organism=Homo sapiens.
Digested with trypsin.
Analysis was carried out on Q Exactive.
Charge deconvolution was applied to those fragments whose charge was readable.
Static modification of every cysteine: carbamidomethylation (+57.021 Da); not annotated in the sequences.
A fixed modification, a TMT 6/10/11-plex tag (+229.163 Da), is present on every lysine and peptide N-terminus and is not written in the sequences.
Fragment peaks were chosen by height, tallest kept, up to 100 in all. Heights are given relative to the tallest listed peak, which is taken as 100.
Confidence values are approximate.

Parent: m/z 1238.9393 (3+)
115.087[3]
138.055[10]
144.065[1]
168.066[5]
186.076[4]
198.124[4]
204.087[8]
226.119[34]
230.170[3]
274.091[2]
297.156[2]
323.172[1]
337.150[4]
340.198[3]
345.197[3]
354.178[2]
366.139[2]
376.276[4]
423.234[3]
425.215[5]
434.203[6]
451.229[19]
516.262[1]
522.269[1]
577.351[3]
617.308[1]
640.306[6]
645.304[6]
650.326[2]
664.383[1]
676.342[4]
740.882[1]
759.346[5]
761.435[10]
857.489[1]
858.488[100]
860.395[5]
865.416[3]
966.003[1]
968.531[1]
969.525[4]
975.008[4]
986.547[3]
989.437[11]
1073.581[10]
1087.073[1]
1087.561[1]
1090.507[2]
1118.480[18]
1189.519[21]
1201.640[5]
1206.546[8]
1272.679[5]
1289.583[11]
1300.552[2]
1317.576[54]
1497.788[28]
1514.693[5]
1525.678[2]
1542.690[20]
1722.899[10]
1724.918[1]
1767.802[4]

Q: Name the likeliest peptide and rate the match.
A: DGGGENTEEAQPQPQPQPQPQAQSQPPSSNK, 99%

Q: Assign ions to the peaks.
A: 198.124 is int. QP-CO, 226.119 is int. QP, 230.170 is whole tag, 297.156 is int. AQP, 323.172 is int. PQP, 345.197 is b1, 354.178 is int. QPQ, 376.276 is y1, 425.215 is int. AQPQ, 451.229 is int. QPQP, 516.262 is b4, 522.269 is int. PQPQA, 577.351 is y3, 617.308 is a5, 640.306 is int. PQAQSQ, 645.304 is b5, 650.326 is int. PQPQAQ, 664.383 is y4, 676.342 is int. PQPQPQ, 740.882 is y12-NH3++, 759.346 is b6, 761.435 is y5, 858.488 is y6, 860.395 is b7, 966.003 is y16-NH3++, 968.531 is y7-H2O, 969.525 is y7-NH3, 986.547 is y7, 989.437 is b8, 1073.581 is y8, 1087.073 is y18++, 1118.480 is b9, 1189.519 is b10, 1201.640 is y9, 1272.679 is y10, 1289.583 is a11, 1300.552 is b11-NH3, 1317.576 is b11, 1497.788 is y12, 1514.693 is a13, 1542.690 is b13, 1722.899 is y14, 1767.802 is b15

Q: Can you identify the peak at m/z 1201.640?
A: The peak at m/z 1201.640 is the ion y9, which here means the last 9 residues (QSQPPSSNK), charge 1+.